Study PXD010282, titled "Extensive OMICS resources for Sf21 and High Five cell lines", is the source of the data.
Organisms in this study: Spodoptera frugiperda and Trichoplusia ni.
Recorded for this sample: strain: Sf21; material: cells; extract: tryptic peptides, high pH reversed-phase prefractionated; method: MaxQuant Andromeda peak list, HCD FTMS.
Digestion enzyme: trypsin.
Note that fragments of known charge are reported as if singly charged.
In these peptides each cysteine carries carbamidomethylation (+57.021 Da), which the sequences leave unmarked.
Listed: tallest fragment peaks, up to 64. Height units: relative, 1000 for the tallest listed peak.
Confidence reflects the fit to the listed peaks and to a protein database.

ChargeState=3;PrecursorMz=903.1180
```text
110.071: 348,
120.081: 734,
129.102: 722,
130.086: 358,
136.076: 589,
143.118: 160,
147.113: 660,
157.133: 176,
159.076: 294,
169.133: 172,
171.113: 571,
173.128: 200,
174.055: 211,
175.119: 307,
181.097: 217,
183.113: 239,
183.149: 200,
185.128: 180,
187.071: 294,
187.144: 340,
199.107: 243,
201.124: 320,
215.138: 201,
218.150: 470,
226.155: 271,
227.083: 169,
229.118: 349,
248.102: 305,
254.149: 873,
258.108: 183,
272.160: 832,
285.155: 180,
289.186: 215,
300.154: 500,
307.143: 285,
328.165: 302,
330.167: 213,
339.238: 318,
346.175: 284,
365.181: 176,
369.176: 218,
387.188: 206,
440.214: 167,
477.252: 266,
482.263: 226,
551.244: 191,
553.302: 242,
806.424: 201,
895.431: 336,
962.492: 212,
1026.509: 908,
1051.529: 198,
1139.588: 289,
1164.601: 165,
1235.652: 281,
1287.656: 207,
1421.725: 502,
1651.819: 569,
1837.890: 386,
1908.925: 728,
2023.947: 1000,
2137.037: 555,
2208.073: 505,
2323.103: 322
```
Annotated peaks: y1 = 147.113, y2 = 218.150, y3 = 289.186, y8 = 895.431, y9 = 1051.529, y10 = 1164.601, y11 = 1235.652, y12 = 1421.725, y14 = 1651.819, y16 = 1837.890, y17 = 1908.925, y18 = 2023.947, y19 = 2137.037, y20 = 2208.073, y21 = 2323.103, b2 = 171.113, b3 = 272.160, y1-18 = 129.102, y1-17 = 130.086, y2-17 = 201.124, b3-18 = 254.149, b5-18 = 482.263, b6-18 = 553.302, a2 = 143.118, internal-AL-28 = 157.133, internal-GT = 159.076, internal-AL = 185.128, internal-DA = 187.071, internal-TL-28 = 187.144, internal-TL = 215.138, internal-LD = 229.118, internal-DAA = 258.108, internal-LDA = 300.154, internal-TLD = 330.167, internal-GTLD = 387.188, imm(Y) = 136.076
Likeliest peptide: LGTLDALDAADTEWALRPYMNTAAK
Probability: 0.99
Other candidates: -
Elemental formula: C119H187N31O39S | Calculated monoisotopic mass: 2706.3323 Da | Mass error: -0.1 ppm | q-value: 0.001 | Precursor neutral mass: 2706.332 Da